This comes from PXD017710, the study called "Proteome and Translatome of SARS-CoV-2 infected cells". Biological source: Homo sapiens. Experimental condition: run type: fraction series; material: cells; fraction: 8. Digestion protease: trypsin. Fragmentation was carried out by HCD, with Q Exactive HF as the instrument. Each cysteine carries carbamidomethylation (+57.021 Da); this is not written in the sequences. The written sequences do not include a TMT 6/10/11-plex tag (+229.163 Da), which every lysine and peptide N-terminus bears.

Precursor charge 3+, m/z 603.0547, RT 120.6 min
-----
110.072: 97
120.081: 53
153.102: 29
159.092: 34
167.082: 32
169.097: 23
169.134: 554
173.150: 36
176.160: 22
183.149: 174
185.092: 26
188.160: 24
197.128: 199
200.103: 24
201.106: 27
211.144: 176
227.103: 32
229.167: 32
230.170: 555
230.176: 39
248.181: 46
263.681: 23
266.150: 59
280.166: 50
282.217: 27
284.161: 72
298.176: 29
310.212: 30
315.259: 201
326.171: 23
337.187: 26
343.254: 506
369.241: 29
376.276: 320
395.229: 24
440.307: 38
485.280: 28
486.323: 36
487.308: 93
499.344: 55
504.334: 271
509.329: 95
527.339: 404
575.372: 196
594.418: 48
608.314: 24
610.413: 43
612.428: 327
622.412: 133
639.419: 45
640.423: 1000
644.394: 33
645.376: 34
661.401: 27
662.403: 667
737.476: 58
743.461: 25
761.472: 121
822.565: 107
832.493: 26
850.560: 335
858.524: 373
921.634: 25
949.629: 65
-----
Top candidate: LPSIPLVPVSAQK (99%)
Elemental formula: C79[13C]8H149N17[15N]2O21
Theoretical neutral mass: 1806.1385 Da
Mass error: +2.1 ppm
Share of listed intensity explained: 90%
Bond coverage: 12 of 12
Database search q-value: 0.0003
Species: Homo sapiens
Order not fixed by the main ion series: none
Marked peaks: 167.082 is int. PS-H2O | 169.134 is int. VP-CO | 183.149 is int. IP-CO | 185.092 is int. PS | 197.128 is int. VP | 200.103 is int. AQ | 211.144 is int. IP | 230.170 is cleaved tag | 266.150 is int. PVS-H2O | 280.166 is int. PSI-H2O | 284.161 is int. PVS | 298.176 is int. PSI | 310.212 is int. PLV | 315.259 is a1 | 343.254 is b1 | 376.276 is y1 | 395.229 is int. PSIP | 440.307 is b2 | 486.323 is y2-H2O | 487.308 is y2-NH3 | 499.344 is a3 | 504.334 is y2 | 509.329 is b3-H2O | 527.339 is b3 | 575.372 is y3 | 612.428 is a4 | 622.412 is b4-H2O | 640.423 is b4 | 644.394 is y4-H2O | 645.376 is y4-NH3 | 662.403 is y4 | 737.476 is b5 | 743.461 is y5-H2O | 761.472 is y5 | 822.565 is a6 | 850.560 is b6 | 858.524 is y6 | 921.634 is a7 | 949.629 is b7